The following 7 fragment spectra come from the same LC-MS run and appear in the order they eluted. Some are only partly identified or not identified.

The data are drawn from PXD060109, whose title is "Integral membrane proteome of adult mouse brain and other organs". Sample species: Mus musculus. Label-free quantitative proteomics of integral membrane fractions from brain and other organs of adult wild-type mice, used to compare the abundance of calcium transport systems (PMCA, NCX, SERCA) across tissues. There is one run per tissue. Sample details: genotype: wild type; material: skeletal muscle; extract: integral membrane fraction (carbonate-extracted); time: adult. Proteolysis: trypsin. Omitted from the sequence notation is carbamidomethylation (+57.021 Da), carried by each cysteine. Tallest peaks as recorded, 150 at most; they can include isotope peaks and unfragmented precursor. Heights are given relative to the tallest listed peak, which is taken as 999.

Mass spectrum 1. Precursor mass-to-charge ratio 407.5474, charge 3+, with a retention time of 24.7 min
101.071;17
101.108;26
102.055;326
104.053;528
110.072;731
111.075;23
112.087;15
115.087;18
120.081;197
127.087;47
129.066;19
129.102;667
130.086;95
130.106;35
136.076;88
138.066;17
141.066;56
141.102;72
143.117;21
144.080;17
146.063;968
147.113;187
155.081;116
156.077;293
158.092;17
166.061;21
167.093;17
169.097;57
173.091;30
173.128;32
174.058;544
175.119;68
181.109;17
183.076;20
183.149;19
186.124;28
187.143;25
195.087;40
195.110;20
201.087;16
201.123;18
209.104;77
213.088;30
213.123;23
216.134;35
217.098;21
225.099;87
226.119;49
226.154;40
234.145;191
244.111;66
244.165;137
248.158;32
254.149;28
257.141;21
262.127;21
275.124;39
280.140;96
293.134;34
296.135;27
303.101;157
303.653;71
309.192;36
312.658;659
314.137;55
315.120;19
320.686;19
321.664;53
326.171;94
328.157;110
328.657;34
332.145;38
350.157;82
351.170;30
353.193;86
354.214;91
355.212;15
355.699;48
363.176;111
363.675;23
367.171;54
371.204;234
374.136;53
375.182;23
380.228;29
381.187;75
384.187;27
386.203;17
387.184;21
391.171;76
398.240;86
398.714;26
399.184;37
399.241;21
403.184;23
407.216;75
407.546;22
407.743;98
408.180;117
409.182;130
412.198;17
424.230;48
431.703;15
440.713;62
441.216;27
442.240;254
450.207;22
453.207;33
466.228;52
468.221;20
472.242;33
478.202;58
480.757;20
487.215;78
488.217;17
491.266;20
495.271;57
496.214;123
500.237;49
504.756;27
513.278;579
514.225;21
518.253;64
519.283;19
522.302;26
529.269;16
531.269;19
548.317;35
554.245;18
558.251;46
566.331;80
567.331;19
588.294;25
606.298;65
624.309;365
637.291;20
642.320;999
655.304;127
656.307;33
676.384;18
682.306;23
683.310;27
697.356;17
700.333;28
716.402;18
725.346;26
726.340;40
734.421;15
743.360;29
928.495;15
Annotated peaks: 101.108 [K immonium], 110.072 [H immonium], 111.075 [H immonium M+1], 138.066 [y(1)-H2O], 156.077 [y(1)], 195.110 [b(2)-H2O], 213.123 [b(2)], 244.111 [y(4) 2+], 275.124 [y(2)-H2O], 293.134 [y(2)], 328.157 [y(6) 2+], 328.657 [y(6) 2+ M+1], 332.145 [y(3)-H2O], 350.157 [y(3)], 380.228 [b(4)-H2O], 398.240 [b(4)], 399.241 [b(4) M+1], 407.546 [p 3+], 412.198 [y(8) 2+], 440.713 [y(9) 2+], 441.216 [y(9) 2+ M+1], 487.215 [y(4)], 488.217 [y(4) M+1], 504.756 [y(10) 2+], 548.317 [b(6)-H2O], 558.251 [y(5)], 566.331 [b(6)], 567.331 [b(6) M+1], 655.304 [y(6)], 656.307 [y(6) M+1], 716.402 [b(8)-H2O], 726.340 [y(7)], 734.421 [b(8)], 928.495 [b(10)]
First choice: (fo)-ALKGPAPAHGHH
ID confidence: low, 60%

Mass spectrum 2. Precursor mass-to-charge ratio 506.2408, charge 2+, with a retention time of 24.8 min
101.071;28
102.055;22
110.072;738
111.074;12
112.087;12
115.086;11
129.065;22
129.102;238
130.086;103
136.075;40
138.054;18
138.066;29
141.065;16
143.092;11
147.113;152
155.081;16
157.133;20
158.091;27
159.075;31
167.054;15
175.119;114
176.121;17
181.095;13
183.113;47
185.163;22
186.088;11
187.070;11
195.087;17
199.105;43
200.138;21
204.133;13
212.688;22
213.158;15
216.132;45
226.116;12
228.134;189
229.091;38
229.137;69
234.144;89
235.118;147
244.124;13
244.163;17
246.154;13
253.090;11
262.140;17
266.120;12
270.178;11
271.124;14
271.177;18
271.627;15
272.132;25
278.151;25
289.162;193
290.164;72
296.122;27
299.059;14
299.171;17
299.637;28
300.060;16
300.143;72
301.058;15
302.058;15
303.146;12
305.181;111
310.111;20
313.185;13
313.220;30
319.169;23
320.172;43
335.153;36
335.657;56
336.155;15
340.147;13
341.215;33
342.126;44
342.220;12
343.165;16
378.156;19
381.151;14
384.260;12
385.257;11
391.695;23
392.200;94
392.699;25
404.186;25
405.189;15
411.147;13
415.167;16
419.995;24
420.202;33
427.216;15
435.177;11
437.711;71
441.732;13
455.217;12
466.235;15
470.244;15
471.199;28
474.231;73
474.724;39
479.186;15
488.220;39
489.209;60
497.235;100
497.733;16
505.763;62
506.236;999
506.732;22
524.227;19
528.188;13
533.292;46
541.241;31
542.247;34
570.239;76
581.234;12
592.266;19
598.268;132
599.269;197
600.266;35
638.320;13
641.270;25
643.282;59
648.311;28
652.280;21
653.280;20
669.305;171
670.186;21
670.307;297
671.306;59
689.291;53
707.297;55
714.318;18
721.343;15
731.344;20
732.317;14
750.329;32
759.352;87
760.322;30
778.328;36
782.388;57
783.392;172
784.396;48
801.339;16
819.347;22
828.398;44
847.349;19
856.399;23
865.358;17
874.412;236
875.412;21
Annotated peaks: 110.072 [H immonium], 111.074 [H immonium M+1], 129.102 [y(1)-H2O], 130.086 [y(1)-NH3], 147.113 [y(1)], 216.132 [y(2)-H2O], 234.144 [y(2)], 235.118 [b(2)], 305.181 [y(3)], 342.126 [int. PT(fo)D], 420.202 [y(4)], 437.711 [y(8) 2+], 479.186 [b(4)], 497.235 [p-H2O 2+], 497.733 [p-H2O 2+ M+1], 506.236 [p 2+], 533.292 [y(5)], 570.239 [int. PT(fo)DLD], 592.266 [b(5)], 648.311 [y(6)], 689.291 [b(6)-H2O], 707.297 [b(6)], 759.352 [y(7)-H2O], 760.322 [b(7)-H2O], 778.328 [b(7)], 847.349 [b(8)-H2O], 856.399 [y(8)-H2O], 865.358 [b(8)], 874.412 [y(8)], 875.412 [y(8) M+1]
First choice: HPT(fo)DLDASK
ID confidence: high, 90%

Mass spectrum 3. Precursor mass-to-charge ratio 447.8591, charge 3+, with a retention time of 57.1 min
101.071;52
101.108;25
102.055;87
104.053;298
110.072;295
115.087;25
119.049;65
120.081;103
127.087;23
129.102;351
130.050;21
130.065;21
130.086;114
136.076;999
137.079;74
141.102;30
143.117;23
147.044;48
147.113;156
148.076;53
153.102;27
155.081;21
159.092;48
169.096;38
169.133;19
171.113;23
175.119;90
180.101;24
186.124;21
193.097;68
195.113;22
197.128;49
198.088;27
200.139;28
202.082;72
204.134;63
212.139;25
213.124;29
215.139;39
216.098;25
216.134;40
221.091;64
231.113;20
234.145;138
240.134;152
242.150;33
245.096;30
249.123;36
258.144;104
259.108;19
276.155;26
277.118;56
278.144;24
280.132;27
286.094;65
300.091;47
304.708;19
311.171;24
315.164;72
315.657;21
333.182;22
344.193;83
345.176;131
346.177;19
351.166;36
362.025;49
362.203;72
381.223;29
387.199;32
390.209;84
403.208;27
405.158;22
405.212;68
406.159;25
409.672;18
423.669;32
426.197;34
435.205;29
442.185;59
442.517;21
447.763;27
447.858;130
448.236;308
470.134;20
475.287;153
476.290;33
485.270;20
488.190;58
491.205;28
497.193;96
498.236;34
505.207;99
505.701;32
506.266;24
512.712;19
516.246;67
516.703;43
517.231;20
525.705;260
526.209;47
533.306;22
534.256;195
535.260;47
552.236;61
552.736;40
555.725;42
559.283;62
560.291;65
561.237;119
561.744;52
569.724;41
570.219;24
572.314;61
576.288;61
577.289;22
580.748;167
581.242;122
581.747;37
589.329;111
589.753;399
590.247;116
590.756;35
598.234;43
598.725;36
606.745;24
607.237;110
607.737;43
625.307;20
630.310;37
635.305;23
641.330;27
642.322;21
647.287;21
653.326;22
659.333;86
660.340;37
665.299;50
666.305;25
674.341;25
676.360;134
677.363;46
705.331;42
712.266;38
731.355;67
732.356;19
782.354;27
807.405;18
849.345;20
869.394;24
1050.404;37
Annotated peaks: 101.108 [K immonium], 102.055 [E immonium], 129.102 [y(1)-H2O], 130.086 [y(1)-NH3], 136.076 [Y immonium], 137.079 [Y immonium M+1], 147.113 [y(1)], 186.124 [y(2)-H2O], 193.097 [a(2)], 204.134 [y(2)], 221.091 [b(2)], 315.164 [y(3)-H2O], 315.657 [y(6) 2+], 333.182 [y(3)], 442.185 [p-NH3 3+], 442.517 [p-NH3 3+ M+1], 447.858 [p 3+], 512.712 [y(9) 2+], 552.236 [y(10)-H2O 2+], 552.736 [y(10)-H2O 2+ M+1], 561.237 [y(10) 2+], 561.744 [y(10) 2+ M+1], 580.748 [y(11)-H2O 2+], 581.242 [y(11)-NH3 2+], 581.747 [y(11)-NH3 2+ M+1], 589.753 [y(11) 2+], 630.310 [y(6)], 712.266 [b(6)]
First choice: YGPNELPAEEGK with a calcium ion in place of two protons (+37.947 Da); the site is not settled
ID confidence: low, 40%

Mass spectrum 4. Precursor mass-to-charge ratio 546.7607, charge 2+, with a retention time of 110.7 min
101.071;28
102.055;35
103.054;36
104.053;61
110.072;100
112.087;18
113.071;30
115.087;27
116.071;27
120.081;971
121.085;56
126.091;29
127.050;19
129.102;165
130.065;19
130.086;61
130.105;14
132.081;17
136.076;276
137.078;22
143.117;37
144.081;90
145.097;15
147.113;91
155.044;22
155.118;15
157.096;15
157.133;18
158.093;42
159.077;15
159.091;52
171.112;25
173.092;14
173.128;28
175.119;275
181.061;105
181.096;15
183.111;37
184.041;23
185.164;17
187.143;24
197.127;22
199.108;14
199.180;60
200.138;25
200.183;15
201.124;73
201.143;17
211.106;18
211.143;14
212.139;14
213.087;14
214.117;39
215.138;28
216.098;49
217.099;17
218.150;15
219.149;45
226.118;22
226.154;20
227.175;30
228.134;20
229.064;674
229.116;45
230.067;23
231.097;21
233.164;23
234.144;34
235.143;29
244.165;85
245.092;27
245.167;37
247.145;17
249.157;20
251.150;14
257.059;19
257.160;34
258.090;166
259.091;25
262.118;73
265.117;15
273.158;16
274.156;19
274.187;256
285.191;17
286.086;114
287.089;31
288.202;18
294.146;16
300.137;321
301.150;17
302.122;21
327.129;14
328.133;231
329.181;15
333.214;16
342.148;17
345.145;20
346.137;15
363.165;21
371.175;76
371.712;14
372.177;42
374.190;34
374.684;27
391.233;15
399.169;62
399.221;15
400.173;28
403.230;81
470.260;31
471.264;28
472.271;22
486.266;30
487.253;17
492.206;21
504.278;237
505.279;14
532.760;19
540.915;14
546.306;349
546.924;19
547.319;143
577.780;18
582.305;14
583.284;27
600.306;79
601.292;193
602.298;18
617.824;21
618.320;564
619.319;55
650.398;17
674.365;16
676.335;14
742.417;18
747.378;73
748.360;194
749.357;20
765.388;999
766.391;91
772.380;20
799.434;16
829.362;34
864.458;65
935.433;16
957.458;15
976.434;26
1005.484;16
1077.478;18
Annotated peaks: 102.055 [E immonium], 104.053 [M immonium], 112.087 [R-NH3 immonium], 120.081 [F immonium], 121.085 [F immonium M+1], 158.093 [y(1)-NH3], 175.119 [y(1)], 201.124 [int. EV-CO], 211.106 [int. EV-H2O], 213.087 [int. TE-H2O], 216.098 [int. NT], 217.099 [int. NT M+1], 219.149 [int. VF-CO], 229.064 [b(2)], 229.116 [int. EV], 230.067 [b(2) M+1], 231.097 [int. TE], 247.145 [int. VF], 257.160 [y(2)-NH3], 262.118 [int. FN], 274.187 [y(2)], 300.137 [a(3)], 301.150 [y(5)-NH3 2+], 328.133 [b(3)], 363.165 [int. FNT], 374.190 [y(6)-H2O 2+], 374.684 [y(6)-NH3 2+], 403.230 [y(3)], 486.266 [y(4)-H2O], 487.253 [y(4)-NH3], 492.206 [int. FNTE], 504.278 [y(4)], 505.279 [y(4) M+1], 600.306 [y(5)-H2O], 601.292 [y(5)-NH3], 602.298 [y(5)-NH3 M+1], 618.320 [y(5)], 619.319 [y(5) M+1], 747.378 [y(6)-H2O], 748.360 [y(6)-NH3], 765.388 [y(6)], 766.391 [y(6) M+1], 864.458 [y(7)]
First choice: MN(-nh3)VFNTEVR
ID confidence: moderate, 75%

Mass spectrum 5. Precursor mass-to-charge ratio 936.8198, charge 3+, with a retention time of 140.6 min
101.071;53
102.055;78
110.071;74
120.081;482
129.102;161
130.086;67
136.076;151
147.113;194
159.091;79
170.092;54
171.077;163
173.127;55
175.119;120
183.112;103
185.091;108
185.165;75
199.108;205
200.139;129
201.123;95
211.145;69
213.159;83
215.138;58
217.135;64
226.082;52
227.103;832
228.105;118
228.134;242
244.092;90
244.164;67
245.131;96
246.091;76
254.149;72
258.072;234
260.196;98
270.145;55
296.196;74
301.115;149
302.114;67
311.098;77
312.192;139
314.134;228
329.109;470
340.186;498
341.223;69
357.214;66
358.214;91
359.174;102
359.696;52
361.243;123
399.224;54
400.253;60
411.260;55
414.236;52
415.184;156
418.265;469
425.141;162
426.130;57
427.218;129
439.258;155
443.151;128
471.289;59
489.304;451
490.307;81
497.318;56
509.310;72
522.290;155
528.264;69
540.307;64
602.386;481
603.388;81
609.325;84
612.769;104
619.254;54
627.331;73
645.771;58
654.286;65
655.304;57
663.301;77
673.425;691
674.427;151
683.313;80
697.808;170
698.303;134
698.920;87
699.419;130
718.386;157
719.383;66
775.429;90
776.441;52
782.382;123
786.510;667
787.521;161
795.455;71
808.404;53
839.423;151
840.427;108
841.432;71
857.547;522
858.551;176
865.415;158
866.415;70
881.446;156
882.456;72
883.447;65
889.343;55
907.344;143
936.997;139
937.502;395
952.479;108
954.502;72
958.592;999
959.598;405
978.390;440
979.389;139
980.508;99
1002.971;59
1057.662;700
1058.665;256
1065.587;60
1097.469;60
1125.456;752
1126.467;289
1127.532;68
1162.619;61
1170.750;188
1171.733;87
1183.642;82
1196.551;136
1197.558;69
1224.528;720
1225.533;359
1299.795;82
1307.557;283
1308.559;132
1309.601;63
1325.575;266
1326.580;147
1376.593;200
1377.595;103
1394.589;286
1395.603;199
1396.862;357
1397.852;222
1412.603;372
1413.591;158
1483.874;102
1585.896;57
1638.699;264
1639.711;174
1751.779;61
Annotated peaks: 102.055 [E immonium], 110.071 [H immonium], 120.081 [F immonium], 129.102 [y(1)-H2O], 130.086 [y(1)-NH3], 147.113 [y(1)], 185.091 [int. SP], 185.165 [int. IV-CO], 199.108 [int. PE-CO], 201.123 [y(4)-NH3 2+], 213.159 [int. IV], 215.138 [int. TL], 227.103 [int. PE], 228.105 [int. PE M+1], 258.072 [b(2)], 260.196 [y(2)], 301.115 [a(3)], 311.098 [b(3)-H2O], 314.134 [int. SPE], 329.109 [b(3)], 340.186 [int. PEI], 357.214 [int. TALA], 361.243 [y(3)], 400.253 [y(4)-H2O], 415.184 [int. TSPE], 418.265 [y(4)], 425.141 [b(4)-H2O], 426.130 [b(4)-NH3], 427.218 [int. SPEI], 439.258 [int. PEIV], 443.151 [b(4)], 471.289 [y(5)-H2O], 489.304 [y(5)], 490.307 [y(5) M+1], 602.386 [y(6)], 603.388 [y(6) M+1], 612.769 [b(11) 2+], 654.286 [b(12)-H2O 2+], 673.425 [y(7)], 674.427 [y(7) M+1], 683.313 [int. PETHAF], 697.808 [b(13)-H2O 2+], 698.303 [b(13)-H2O 2+ M+1], 698.920 [y(14) 2+], 699.419 [y(14) 2+ M+1], 786.510 [y(8)], 857.547 [y(9)], 858.551 [y(9) M+1], 889.343 [b(8)-H2O], 907.344 [b(8)], 958.592 [y(10)], 959.598 [y(10) M+1], 978.390 [b(9)], 979.389 [b(9) M+1], 1002.971 [b(19)-H2O 2+], 1057.662 [y(11)], 1058.665 [y(11) M+1], 1097.469 [a(10)], 1125.456 [b(10)], 1126.467 [b(10) M+1], 1170.750 [y(12)], 1183.642 [y(23) 2+], 1224.528 [b(11)], 1225.533 [b(11) M+1], 1299.795 [y(13)], 1307.557 [b(12)-H2O], 1308.559 [b(12)-H2O M+1], 1325.575 [b(12)], 1326.580 [b(12) M+1], 1394.589 [b(13)-H2O], 1395.603 [b(13)-H2O M+1], 1412.603 [b(13)], 1483.874 [y(15)], 1638.699 [b(15)], 1639.711 [b(15) M+1], 1751.779 [b(16)]
First choice: (fo)-NDANPETHAFVTSPEIVTALAIAGTLK
ID confidence: very low, 35%

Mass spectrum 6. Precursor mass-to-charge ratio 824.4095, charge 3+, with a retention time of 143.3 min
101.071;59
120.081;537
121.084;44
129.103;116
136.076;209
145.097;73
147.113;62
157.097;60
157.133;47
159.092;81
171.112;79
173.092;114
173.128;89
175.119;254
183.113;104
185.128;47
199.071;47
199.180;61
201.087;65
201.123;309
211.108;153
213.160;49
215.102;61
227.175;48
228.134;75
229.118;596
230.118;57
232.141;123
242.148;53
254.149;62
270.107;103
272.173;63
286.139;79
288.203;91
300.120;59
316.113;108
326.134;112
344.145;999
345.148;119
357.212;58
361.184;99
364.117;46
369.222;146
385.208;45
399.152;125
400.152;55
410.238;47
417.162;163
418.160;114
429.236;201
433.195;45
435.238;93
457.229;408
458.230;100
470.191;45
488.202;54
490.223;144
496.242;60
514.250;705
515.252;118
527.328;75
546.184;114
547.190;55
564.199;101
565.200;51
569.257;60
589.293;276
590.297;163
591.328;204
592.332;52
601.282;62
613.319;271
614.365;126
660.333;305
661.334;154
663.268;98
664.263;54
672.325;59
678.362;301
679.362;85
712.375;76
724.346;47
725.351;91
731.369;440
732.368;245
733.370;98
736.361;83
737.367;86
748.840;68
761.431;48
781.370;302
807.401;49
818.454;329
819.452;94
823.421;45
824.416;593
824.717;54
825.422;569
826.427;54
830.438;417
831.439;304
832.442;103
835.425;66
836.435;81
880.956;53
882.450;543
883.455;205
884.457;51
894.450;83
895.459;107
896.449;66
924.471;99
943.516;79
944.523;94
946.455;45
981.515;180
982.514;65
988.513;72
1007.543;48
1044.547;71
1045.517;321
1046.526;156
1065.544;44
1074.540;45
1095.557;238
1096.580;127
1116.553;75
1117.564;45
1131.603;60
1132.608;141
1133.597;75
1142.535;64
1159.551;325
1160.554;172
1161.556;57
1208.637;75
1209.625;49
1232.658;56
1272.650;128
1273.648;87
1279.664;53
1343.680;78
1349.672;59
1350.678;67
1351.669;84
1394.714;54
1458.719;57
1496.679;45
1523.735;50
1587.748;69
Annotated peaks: 120.081 [F immonium], 121.084 [F immonium M+1], 129.103 [int. GV-CO], 136.076 [Y immonium], 145.097 [int. TA-CO], 157.097 [int. GV], 157.133 [int. AL-CO], 171.112 [int. IG], 173.092 [int. TA], 175.119 [y(1)], 185.128 [int. AL], 201.087 [int. AE], 201.123 [a(2)], 211.108 [b(2)-H2O], 215.102 [int. VD], 228.134 [int. LN], 229.118 [b(2)], 286.139 [int. DIG], 288.203 [y(2)], 316.113 [int. AED], 326.134 [b(3)-H2O], 344.145 [b(3)], 345.148 [b(3) M+1], 357.212 [int. GVVT], 385.208 [int. VDIG], 417.162 [int. TAED], 429.236 [a(4)], 435.238 [y(3)], 457.229 [b(4)], 458.230 [b(4) M+1], 496.242 [b(5)-H2O], 514.250 [b(5)], 515.252 [b(5) M+1], 527.328 [y(5)-CH4SO], 591.328 [y(5)], 592.332 [y(5) M+1], 613.319 [b(6)], 614.365 [y(6)-CH4SO], 678.362 [y(6)], 679.362 [y(6) M+1], 761.431 [y(7)-CH4SO], 818.454 [y(8)-CH4SO], 819.452 [y(8)-CH4SO M+1], 882.450 [y(8)], 883.455 [y(8) M+1], 884.457 [y(8) M+2], 981.515 [y(9)-CH4SO], 982.514 [y(9)-CH4SO M+1], 1045.517 [y(9)], 1046.526 [y(9) M+1], 1095.557 [y(10)-CH4SO], 1142.535 [y(10)-NH3], 1159.551 [y(10)], 1160.554 [y(10) M+1], 1161.556 [y(10) M+2], 1208.637 [y(11)-CH4SO], 1272.650 [y(11)], 1273.648 [y(11) M+1], 1343.680 [y(12)], 1394.714 [y(13)-CH4SO], 1587.748 [y(14)]
First choice: (fo)-TVDIGVVTAEDALNYGFSGVM(ox)LR
ID confidence: high, 90%

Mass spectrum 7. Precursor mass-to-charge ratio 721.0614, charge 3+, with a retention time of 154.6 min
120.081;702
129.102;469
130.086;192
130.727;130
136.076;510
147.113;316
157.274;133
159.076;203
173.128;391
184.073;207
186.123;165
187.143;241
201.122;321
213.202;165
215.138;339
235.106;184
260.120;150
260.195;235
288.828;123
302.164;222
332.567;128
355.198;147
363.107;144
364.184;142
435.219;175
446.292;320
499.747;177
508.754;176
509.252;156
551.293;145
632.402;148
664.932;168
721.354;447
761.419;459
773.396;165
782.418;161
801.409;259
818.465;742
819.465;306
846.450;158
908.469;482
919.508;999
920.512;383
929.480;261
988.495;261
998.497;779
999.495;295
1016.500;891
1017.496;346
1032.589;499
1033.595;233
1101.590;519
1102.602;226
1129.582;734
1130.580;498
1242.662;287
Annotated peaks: 129.102 [y(1)-H2O], 130.086 [y(1)-NH3], 147.113 [y(1)], 159.076 [int. TG], 173.128 [int. SI-CO], 201.122 [int. SI], 215.138 [y(4)-NH3 2+], 260.195 [y(2)], 446.292 [y(4)], 499.747 [b(9)-H2O 2+], 508.754 [b(9) 2+], 509.252 [b(9) 2+ M+1], 632.402 [y(6)], 801.409 [b(7)], 818.465 [y(8)], 819.465 [y(8) M+1], 919.508 [y(9)], 920.512 [y(9) M+1], 929.480 [b(8)], 998.497 [b(9)-H2O], 999.495 [b(9)-H2O M+1], 1016.500 [b(9)], 1017.496 [b(9) M+1], 1032.589 [y(10)], 1033.595 [y(10) M+1], 1101.590 [a(10)], 1102.602 [a(10) M+1], 1129.582 [b(10)], 1130.580 [b(10) M+1], 1242.662 [b(11)]
First choice: (fo)-STTLRVDQSILTGESVSVIK
ID confidence: very low, 25%
Alternatives: S(fo)TTLRVDQSILTGESVSVIK [very low, 25%]; STT(fo)LRVDQSILTGESVSVIK [very low, 15%]; ST(fo)TLRVDQSILTGESVSVIK [very low, 15%]